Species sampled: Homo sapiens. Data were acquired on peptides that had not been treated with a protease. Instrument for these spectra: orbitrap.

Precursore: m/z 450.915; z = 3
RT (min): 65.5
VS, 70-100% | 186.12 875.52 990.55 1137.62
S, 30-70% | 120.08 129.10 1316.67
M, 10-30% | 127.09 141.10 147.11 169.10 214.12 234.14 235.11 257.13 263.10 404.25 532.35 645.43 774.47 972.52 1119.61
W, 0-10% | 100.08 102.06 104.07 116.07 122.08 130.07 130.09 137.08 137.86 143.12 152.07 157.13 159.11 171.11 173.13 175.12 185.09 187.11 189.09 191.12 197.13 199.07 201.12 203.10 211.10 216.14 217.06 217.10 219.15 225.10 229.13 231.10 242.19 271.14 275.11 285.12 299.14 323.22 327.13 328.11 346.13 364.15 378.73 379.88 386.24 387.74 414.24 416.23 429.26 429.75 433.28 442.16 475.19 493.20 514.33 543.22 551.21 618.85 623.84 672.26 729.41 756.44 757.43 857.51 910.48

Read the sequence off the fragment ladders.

Neutral mass 1349.723 Da (precursor m/z 450.915, 3+).

Stepping through the y ions from the C-terminus, beginning from water plus a proton (19.018):
y1 147.11: +128.09 = K
y2 234.14: +87.03 = S
y4 404.25: +170.11 = a gap, perhaps A + V, or G + L/I
y5 532.35: +128.10 = K
y6 645.43: +113.08 = L/I
y7 774.47: +129.04 = E
y8 875.52: +101.05 = T
y9 990.55: +115.03 = D
y10 1137.62: +147.07 = F
End of the y ladder to MH+: 213.11 = a gap, perhaps G + R, or N + V

Together the steps give (213.11 Da)FDTELK(170.11 Da)SK, with each open stretch written as its mass. I and L are not distinguished.

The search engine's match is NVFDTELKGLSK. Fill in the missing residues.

213.11 Da is NV, whose residues add up to 213.111.
170.11 Da is GL, whose residues add up to 170.106.
The peptide's calculated mass is 1349.719 Da.

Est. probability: 0.99
Interpreted peaks: a2 186.12 | y9 990.55 | y8 875.52 | y10 1137.62 | F immonium 120.08 | y1-H2O 129.10 | y4 404.25 | y6 645.43 | y5 532.35 | b2 214.12 | internal-FD 263.10 | y2 234.14 | y7 774.47 | internal-FD-CO 235.11 | y10-H2O 1119.61 | y1 147.11 | y1-NH3 130.09 | internal-TE 231.10 | y6++ 323.22 | y8-H2O++ 429.26 | E immonium 102.06 | y2-H2O 216.14 | internal-LK 242.19 | y7++ 387.74 | y7-H2O++ 378.73 | internal-LS 201.12 | internal-TE-CO 203.10 | y5-H2O 514.33 | internal-GL 171.11 | y8-H2O 857.51 | y8-NH3++ 429.75 | y10+++ 379.88 | internal-LS-CO 173.13 | internal-FDT 364.15 | y11++ 618.85 | y4-H2O 386.24 | internal-GL-CO 143.12